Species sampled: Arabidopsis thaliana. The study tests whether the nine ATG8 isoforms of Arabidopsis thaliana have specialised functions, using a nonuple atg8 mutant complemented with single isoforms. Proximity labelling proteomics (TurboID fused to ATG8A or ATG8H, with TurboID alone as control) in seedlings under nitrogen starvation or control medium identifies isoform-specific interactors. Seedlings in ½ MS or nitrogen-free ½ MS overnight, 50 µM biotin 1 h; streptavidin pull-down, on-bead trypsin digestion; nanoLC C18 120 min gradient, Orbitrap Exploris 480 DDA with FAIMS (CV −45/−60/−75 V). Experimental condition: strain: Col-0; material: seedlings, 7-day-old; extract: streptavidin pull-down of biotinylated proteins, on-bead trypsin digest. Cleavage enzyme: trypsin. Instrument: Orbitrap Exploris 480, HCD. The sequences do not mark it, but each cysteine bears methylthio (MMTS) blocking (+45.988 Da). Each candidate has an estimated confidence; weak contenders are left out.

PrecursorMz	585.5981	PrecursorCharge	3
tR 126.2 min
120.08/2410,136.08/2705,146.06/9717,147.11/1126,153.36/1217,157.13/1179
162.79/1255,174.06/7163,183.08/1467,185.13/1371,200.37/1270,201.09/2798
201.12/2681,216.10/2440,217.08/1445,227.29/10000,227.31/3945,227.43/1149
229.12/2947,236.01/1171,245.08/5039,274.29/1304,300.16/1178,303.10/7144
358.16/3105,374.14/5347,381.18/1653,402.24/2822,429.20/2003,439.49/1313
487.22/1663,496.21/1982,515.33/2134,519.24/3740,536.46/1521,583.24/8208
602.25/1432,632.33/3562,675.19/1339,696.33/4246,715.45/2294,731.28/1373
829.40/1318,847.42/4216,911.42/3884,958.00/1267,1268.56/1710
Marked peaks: a1 146.06, y1 147.11, int(AI-CO) 157.13, b1 174.06, int(EA-H2O) 183.08, int(AI) 185.13, int(EA) 201.09, int(LS) 201.12, int(SQ) 216.10, int(DE-CO) 217.08, int(ID) 229.12, int(DE) 245.08, int(AID) 300.16, b2 303.10, int(IDE) 358.16, b3 374.14, y3 381.18, int(EAID) 429.20, b4 487.22, y4 496.21, y5-CH4SO 519.24, y5 583.24, b5 602.25, y6-CH4SO 632.33, y6 696.33, y8-CH4SO 847.42, y8 911.42, y11 1268.56
Sequence: (+42.01)-MEAIDELSQLSDSM(+15.99)K - confident, 99%
PTMs: acetylation on the N-terminus and oxidation on M14
Theoretical neutral mass: 1753.7750 Da
Matched intensity: 69%
Backbone bonds with an ion: 11 of 14
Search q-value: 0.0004
Precursor neutral mass: 1753.772 Da